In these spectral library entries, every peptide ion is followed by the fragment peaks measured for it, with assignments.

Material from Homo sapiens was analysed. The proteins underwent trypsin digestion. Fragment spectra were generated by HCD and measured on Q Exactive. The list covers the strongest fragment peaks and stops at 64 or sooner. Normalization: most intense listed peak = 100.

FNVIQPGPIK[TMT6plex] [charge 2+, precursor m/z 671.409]
102.055, 3
112.087, 4
116.071, 3
120.081, 18 (F immonium)
136.076, 4
155.081, 6 (int(PG))
158.092, 7
171.076, 3
175.119, 42
178.189, 14
183.149, 3
185.165, 5
186.124, 4 (int(NV-CO))
208.108, 3
214.119, 4 (int(NV))
217.097, 5
229.130, 3
230.170, 23 (intact tag)
234.124, 6 (a(2))
240.098, 3
242.150, 7 (int(IQ))
245.092, 8 (b(2)-NH3)
252.135, 3 (int(PGP))
253.082, 3
255.098, 7
262.119, 100 (b(2))
269.125, 8
287.135, 7
293.710, 6
316.166, 4
322.176, 6
333.192, 3 (a(3))
337.224, 3
340.187, 22
343.254, 3
356.207, 5
361.187, 37 (b(3))
368.182, 10
370.747, 6 (y(5)++)
376.276, 35 (y(1))
390.177, 4
417.246, 34
425.771, 6
429.250, 4
440.234, 4
487.272, 4
489.361, 5 (y(2))
499.345, 5
501.278, 5
501.315, 6
508.252, 4
558.310, 4
568.320, 3
586.413, 24 (y(3))
614.326, 5
629.374, 5
643.353, 9
643.435, 30 (y(4))
649.869, 5
662.859, 4
740.488, 86 (y(5))
742.458, 3
850.536, 4
851.521, 14 (y(6)-NH3)
P(correct): 99%